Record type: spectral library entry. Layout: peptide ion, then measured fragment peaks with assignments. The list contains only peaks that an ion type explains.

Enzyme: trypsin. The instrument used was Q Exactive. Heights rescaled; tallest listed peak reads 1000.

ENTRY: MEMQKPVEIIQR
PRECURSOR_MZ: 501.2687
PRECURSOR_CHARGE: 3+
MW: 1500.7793
m/z        Abundance  Ion
101.070    80         immonium Q
102.056    41         immonium E
104.054    521        immonium M
169.134    83         PV-CO internal
175.120    142        y1
197.128    63         PV internal
201.124    13         VE-CO internal
229.119    13         VE internal
233.096    229        a2
242.149    24         IQ internal
243.080    65         b2-H2O
257.161    14         QK internal
260.107    68         MQ internal
261.090    123        b2
286.152    44         y2-NH3
303.179    50         y2
326.172    100        PVE internal
416.263    113        y3
439.256    70         PVEI internal
454.269    12         KPVE internal
529.348    135        y4
640.382    16         y5-H2O
658.391    176        y5
757.461    89         y6
837.491    19         y7-NH3
854.509    1000       y7
982.603    156        y8
1093.636   19         y9-NH3
Assignment confidence: very strong, 99%

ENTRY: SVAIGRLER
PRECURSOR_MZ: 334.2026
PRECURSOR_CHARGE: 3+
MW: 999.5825
m/z        Abundance  Ion
112.088    63         immonium R-NH3
143.118    19         VA-CO internal
157.109    10         y1-H2O
157.134    396        AI-CO internal
158.093    37         y1-NH3
159.113    1000       a2
171.113    13         VA internal
175.120    242        y1
185.129    49         AI internal
187.108    95         b2
215.140    13         LE-CO internal
243.135    20         LE internal
278.665    10         y4-NH3++
287.136    12         y2-NH3
287.178    11         y4++
304.162    31         y2
327.215    13         IGR internal
398.253    31         AIGR internal
399.240    25         y3-H2O
400.217    21         y3-NH3
417.247    67         y3
456.258    19         GRLE internal
556.321    14         y4-NH3
613.342    446        y5-NH3
630.371    92         y5
726.432    89         y6-NH3
743.454    150        y6
814.491    950        y7
913.564    39         y8
Assignment confidence: very strong, 99%